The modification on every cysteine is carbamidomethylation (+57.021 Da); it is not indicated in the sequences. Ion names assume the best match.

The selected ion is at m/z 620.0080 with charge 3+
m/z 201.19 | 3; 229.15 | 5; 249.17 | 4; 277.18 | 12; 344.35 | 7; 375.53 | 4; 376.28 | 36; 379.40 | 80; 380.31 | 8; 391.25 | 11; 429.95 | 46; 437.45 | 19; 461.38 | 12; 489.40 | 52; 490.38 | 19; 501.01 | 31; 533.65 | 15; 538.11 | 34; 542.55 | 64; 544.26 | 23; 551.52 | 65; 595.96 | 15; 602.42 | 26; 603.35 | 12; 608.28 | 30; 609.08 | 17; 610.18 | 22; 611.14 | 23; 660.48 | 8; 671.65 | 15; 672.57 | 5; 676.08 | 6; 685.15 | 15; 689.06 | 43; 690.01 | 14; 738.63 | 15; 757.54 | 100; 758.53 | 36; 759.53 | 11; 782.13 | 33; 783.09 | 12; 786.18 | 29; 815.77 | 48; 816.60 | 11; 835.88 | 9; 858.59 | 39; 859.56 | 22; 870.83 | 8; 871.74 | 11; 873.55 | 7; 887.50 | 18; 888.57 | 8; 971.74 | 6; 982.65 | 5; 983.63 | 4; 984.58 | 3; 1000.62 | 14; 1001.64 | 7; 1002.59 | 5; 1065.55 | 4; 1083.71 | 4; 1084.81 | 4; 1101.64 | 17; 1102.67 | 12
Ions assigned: 757.54 [y7]; 379.40 [y7^2+]; 551.52 [b9^2+]; 815.77 [y14^2+]; 429.95 [y8^2+]; 858.59 [y8]; 758.53 [y7 iso1]; 501.01 [b8^2+]; 544.26 [y14^3+]; 859.56 [y8 iso1]; 490.38 [y4]; 887.50 [b7]; 1101.64 [b9]; 685.15 [b12^2+]; 1000.62 [b8]; 1102.67 [b9 iso1]; 391.25 [y3]; 888.57 [b7 iso1]; 660.48 [y6]; 1001.64 [b8 iso1]; 676.08 [b12-H2O^2+]; 971.74 [y9]; 982.65 [b8-H2O]; 229.15 [b2]; 1083.71 [b9-H2O]; 201.19 [a2]
Possible sequences:
  EVPNYK(carb)LITPAVVSER (85%)
Chemical formula: C83H136N22O26
Calculated monoisotopic mass: 1856.9996 Da
Error: +1.4 ppm
Protein: Small ribosomal subunit protein eS25 (RPS25, P62851)
Protein's organism: Homo sapiens
Residues whose order the peaks leave open: E1-V2, P3-L7, A11-V12, S14-R16

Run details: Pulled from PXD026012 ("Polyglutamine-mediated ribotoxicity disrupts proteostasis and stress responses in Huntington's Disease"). Species in the dataset: Homo sapiens and Mus musculus. Sample conditions: method: CID, ion trap MS/MS peak list (MaxQuant). Peptides were generated by digestion with trypsin. Fragments were measured at unit resolution, so match them within 0.5 m/z.